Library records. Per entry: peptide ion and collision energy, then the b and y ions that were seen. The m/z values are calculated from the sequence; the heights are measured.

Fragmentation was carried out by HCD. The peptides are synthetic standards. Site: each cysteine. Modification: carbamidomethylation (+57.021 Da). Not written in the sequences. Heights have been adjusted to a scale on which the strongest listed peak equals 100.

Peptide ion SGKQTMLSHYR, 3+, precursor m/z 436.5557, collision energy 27
145.061 4 b_2
175.119 8 y_1
238.124 17 y_3++
251.635 1 b_5++
273.156 4 b_3
281.640 24 y_4++
317.155 3 b_6++
338.182 38 y_2
373.697 1 b_7++
401.214 6 b_4
403.703 4 y_6++
417.213 3 b_8++
454.226 11 y_7++
475.241 38 y_3
502.262 26 b_5
518.256 12 y_8++
562.273 100 y_4
582.303 11 y_9++
610.814 7 y_10++
633.302 35 b_6
675.357 51 y_5
746.387 5 b_7
806.398 8 y_6
833.419 3 b_8
907.445 6 y_7
1035.504 1 y_8

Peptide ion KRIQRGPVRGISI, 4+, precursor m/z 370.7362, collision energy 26
132.102 7 y_1
219.134 4 y_2
285.203 1 b_2
322.708 1 y_6++
341.727 1 b_5++
364.568 1 b_9+++
370.238 1 b_6++
371.235 1 y_7++
383.576 5 b_10+++
421.270 16 b_11+++
450.281 100 b_12+++
451.281 3 y_12+++
541.825 1 y_10++
545.341 1 y_5
546.349 1 b_9++
598.367 1 y_11++
631.402 1 b_11++

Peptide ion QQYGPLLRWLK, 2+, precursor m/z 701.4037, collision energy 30
147.113 30 y_1
257.124 35 b_2
260.197 11 y_2
420.188 11 b_3
446.276 7 y_3
463.303 10 y_7++
491.813 21 y_8++
573.345 27 y_9++
602.377 20 y_4
628.351 28 b_10++
637.374 12 y_10++
715.461 20 y_5
828.545 4 y_6
925.598 53 y_7
956.531 7 b_8
982.620 72 y_8
1142.611 4 b_9
1145.683 100 y_9
1255.695 12 b_10

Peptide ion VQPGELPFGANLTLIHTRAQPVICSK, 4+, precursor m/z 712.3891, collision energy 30
147.113 11 y_1
228.134 100 b_2
234.145 10 y_2
325.187 2 b_3
394.175 24 y_3
432.900 2 y_11+++
470.594 2 y_12+++
507.260 13 y_4
511.251 1 b_5
541.971 1 y_14+++
580.316 8 y_10++
606.328 6 y_5
624.335 6 b_6
648.846 22 y_11++
660.367 5 y_18+++
703.381 25 y_6
705.388 26 y_12++
709.389 6 y_19+++
741.740 56 y_20+++
761.930 24 y_13++
779.435 15 y_21+++
780.766 2 b_22+++
812.454 37 y_14++
841.456 2 y_23+++
868.456 13 b_8
873.807 41 y_24+++
926.017 16 y_16++
961.536 9 y_17++
990.046 27 y_18++
996.515 4 b_10
1063.581 13 y_19++
1112.107 93 y_20++
1159.625 5 y_10
1168.649 6 y_21++
1261.681 3 y_23++
1296.684 7 y_11

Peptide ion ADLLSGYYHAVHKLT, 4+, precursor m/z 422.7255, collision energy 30
120.066 14 y_1
187.071 69 b_2
233.150 23 y_2
269.161 1 y_7+++
300.155 34 b_3
334.708 10 y_6++
361.245 40 y_3
377.870 3 y_9+++
396.877 3 y_10+++
403.238 31 y_7++
413.239 4 b_4
425.888 9 y_11+++
484.769 33 y_8++
498.303 32 y_4
557.293 3 b_6
566.301 20 y_9++
594.812 51 y_10++
597.372 12 y_5
638.328 100 y_11++
668.409 38 y_6
694.870 27 y_12++
805.468 18 y_7
968.531 8 y_8
1188.616 2 y_10

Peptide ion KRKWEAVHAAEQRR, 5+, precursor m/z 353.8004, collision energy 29
143.105 1 b_2++
166.114 1 y_2++
175.119 16 y_1
230.143 51 y_3++
244.137 2 y_6+++
267.157 1 b_6+++
285.203 6 b_2
289.823 35 y_7+++
294.664 6 y_4++
300.192 1 b_4++
322.846 4 y_8+++
330.183 37 y_5++
345.866 5 b_8+++
346.525 5 y_9+++
364.714 2 b_5++
365.701 100 y_6++
369.545 1 b_9+++
389.539 2 y_10+++
393.224 1 b_10+++
400.232 6 b_6++
413.298 1 b_3
434.231 23 y_7++
449.767 7 b_7++
451.565 1 y_11+++
459.279 1 y_3
483.765 4 y_8++
494.264 1 y_12+++
518.296 3 b_8++
519.284 5 y_9++
546.297 1 y_13+++
553.815 1 b_9++
583.805 3 y_10++
588.321 1 y_4
589.333 1 b_10++
659.358 1 y_5
676.845 1 y_11++
728.420 1 b_5
730.395 1 y_6
799.457 1 b_6
898.526 1 b_7

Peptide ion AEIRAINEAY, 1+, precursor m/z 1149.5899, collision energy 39
182.081 9 y_1
201.087 100 b_2
253.118 6 y_2
314.171 28 b_3
382.161 1 y_3
470.272 60 b_4
541.309 12 b_5
654.393 3 b_6
768.436 12 b_7
836.426 6 y_7
897.479 17 b_8
949.510 44 y_8
968.516 5 b_9